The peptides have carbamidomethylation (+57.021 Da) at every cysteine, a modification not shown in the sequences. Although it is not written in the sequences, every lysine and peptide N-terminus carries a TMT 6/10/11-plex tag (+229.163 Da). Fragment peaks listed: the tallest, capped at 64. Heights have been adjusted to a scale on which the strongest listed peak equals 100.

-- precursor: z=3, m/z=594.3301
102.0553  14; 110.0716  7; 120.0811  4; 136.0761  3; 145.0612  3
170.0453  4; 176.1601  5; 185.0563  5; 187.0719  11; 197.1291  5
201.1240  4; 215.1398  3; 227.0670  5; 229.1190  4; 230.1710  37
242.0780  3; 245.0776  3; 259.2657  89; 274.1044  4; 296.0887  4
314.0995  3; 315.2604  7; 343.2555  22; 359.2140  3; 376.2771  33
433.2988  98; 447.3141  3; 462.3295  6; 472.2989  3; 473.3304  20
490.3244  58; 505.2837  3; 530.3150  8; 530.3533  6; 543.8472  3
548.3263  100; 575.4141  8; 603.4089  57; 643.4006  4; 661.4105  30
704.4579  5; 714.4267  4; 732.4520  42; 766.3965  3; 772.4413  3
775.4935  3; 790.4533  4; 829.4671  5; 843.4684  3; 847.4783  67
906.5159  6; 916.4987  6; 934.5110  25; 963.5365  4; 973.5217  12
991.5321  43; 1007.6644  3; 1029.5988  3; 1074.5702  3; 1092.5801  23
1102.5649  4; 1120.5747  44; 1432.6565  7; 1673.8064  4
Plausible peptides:
#1 LFIEDSGELN[+0.9840]GK | confident, 99%
Modified residues: deamidation on N10
Elemental formula: C74[13C]8H131N15[15N]2O26
Calculated mass: 1779.9660 Da
Precursor error: +1.4 ppm
Matched intensity: 80%
Bond coverage: 11 of 11
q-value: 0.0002
Protein match: Leucine--tRNA ligase (leuS, P36430)
Residues: 633-644
Observed mass: 1779.968 Da
Peak identities: 376.2771 is y1 | 433.2988 is y2 | 548.3263 is y3 | 661.4105 is y4 | 790.4533 is y5 | 343.2555 is b1 | 490.3244 is b2 | 603.4089 is b3 | 732.4520 is b4 | 847.4783 is b5 | 934.5110 is b6 | 991.5321 is b7 | 1120.5747 is b8 | 530.3150 is y3-18 | 643.4006 is y4-18 | 772.4413 is y5-18 | 829.4671 is b5-18 | 916.4987 is b6-18 | 973.5217 is b7-18 | 1102.5649 is b8-18 | 315.2604 is a1 | 462.3295 is a2 | 575.4141 is a3 | 704.4579 is a4 | 906.5159 is a6 | 963.5365 is a7 | 1092.5801 is a8 | 145.0612 is internal SG | 187.0719 is internal GE | 201.1240 is internal LN[+0.9840]-28 | 227.0670 is internal ED-18 | 229.1190 is internal LN[+0.9840] | 245.0776 is internal ED | 274.1044 is internal SGE | 102.0553 is imm E | 120.0811 is imm F | 230.1710 is whole tag

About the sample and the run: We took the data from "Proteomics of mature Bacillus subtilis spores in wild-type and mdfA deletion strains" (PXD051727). Sample from Bacillus subtilis PY79. Sample conditions: strain: PY79; material: mature spores; extract: high pH reversed-phase peptide fraction; fraction: 3. For digestion, trypsin was used. Which instrument? Orbitrap Fusion.